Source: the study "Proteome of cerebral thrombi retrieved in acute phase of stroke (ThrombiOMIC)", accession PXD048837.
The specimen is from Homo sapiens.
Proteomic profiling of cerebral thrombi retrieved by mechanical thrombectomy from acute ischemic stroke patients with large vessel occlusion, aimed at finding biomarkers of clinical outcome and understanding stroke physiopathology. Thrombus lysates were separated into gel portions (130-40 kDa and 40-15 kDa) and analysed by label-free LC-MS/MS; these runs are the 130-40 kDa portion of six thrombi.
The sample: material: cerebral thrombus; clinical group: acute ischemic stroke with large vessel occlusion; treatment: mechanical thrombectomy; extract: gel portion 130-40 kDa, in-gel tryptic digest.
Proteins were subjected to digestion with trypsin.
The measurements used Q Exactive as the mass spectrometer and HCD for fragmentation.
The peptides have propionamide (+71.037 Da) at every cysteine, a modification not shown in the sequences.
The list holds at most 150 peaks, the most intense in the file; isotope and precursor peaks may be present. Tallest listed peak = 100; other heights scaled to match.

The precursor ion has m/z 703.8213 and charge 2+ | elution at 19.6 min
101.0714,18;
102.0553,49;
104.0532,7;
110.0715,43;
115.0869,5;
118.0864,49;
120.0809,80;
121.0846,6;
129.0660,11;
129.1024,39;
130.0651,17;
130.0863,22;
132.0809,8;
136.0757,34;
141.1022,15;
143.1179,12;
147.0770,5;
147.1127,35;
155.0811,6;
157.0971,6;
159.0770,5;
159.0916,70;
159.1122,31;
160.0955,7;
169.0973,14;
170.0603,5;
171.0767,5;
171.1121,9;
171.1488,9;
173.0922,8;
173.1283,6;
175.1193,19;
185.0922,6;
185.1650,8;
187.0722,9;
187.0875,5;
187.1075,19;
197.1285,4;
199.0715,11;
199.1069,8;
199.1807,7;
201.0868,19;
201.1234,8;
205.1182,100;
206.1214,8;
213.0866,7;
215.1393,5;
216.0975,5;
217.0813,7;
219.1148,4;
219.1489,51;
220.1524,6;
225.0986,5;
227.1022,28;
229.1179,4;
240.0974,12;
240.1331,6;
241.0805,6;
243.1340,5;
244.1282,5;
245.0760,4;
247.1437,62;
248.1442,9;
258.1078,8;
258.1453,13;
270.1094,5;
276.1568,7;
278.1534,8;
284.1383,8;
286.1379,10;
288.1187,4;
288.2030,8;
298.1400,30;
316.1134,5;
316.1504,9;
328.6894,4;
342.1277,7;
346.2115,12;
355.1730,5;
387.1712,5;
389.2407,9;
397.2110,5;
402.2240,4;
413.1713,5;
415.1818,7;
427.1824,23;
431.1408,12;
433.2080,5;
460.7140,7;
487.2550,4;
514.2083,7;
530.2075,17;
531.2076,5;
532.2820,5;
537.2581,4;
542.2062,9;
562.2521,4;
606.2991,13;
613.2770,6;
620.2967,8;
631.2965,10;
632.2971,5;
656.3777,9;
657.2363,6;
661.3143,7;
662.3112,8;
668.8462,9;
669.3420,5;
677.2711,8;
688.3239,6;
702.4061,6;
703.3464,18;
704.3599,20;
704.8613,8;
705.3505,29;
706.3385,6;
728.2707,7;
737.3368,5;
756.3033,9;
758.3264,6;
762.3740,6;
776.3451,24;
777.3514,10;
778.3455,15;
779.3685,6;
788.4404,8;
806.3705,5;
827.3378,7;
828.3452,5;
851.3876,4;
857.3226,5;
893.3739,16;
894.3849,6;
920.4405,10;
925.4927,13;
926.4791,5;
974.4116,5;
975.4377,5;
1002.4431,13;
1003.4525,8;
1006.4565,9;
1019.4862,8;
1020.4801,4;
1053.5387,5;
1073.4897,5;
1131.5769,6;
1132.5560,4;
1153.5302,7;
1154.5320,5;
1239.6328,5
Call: VFVGEEDPEAESV
Estimated confidence: 0.98
Modifications: none | Calculated mass: 1405.6249 Da | Error: +2.2 ppm | Intensity explained: 36% | Bond coverage: 9 of 12 | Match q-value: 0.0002 | Protein: Fermitin family homolog 3 (FERMT3, Q86UX7) | Protein's organism: Homo sapiens | Specificity: one end was not made by the enzyme | Residues the ladder does not order: V1-F2, G4-E5, P8-E9
Fragment ions:
118.09  y1 +V
205.12  y2 +S
631.30  y6
247.14  b2 +VF
346.21  b3 +V
532.28  b5 +GE
661.31  b6 +E
776.35  b7 +D
1002.44  b9 +PE
1073.49  b10 +A
187.11  y2-H2O
316.15  y3-H2O
613.28  y6-H2O
758.33  b7-H2O
219.15  a2
270.11  internal AES-H2O
286.14  internal VGE
288.12  internal AES
298.14  internal PEA
316.11  internal GEE
342.13  internal EDP
415.18  internal VGEE
427.18  internal PEAE
431.14  internal GEED
433.21  internal FVGE
102.06  Imm-E
120.08  Imm-F
121.08  Imm-F 13C
206.12  y2 13C
220.15  a2 13C
248.14  b2 13C
632.30  y6 13C
777.35  b7 13C
1003.45  b9 13C